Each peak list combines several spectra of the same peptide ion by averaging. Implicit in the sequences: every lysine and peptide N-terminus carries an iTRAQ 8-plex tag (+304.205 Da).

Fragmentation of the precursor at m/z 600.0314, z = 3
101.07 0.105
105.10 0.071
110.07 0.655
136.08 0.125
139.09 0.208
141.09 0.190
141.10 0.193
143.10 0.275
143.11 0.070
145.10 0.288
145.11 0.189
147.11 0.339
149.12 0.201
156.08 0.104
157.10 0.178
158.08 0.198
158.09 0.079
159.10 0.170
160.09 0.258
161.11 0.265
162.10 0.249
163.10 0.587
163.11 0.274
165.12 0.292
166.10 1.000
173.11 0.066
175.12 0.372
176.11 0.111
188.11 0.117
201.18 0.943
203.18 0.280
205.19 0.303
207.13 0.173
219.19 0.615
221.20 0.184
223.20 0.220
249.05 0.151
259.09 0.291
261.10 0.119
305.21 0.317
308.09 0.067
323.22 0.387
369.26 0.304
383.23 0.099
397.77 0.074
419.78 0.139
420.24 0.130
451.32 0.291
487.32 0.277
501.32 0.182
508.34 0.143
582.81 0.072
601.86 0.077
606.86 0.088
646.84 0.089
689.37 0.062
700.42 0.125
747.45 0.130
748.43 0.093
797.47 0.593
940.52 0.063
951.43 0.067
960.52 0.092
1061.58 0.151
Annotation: 797.47 (y8) | 175.12 (y1) | 305.21 (tag ion) | 369.26 (b1(2+)) | 487.32 (y4) | 501.32 (b3(2+)) | 1061.58 (y10) | 419.78 (b2(2+)) | 747.45 (b9-NH3(2+)) | 136.08 (imm Y) | 700.42 (y7) | 101.07 (imm Q) | 960.52 (y9) | 606.86 (b6(2+)) | 158.09 (y1-NH3)
Possible sequences:
- KTYPGGVQALR 0.99
Modifications: only the fixed ones; Molecular formula: C67[13C]14H136N22[15N]2O21; Calculated mass: 1797.0722 Da; Intensity explained: 21%; Source protein: Uncharacterized ABC transporter ATP-binding protein YadG (yadG, P36879); Protein positions: 12-22

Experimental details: The sample under study is from Escherichia coli. How were the ions fragmented? By HCD.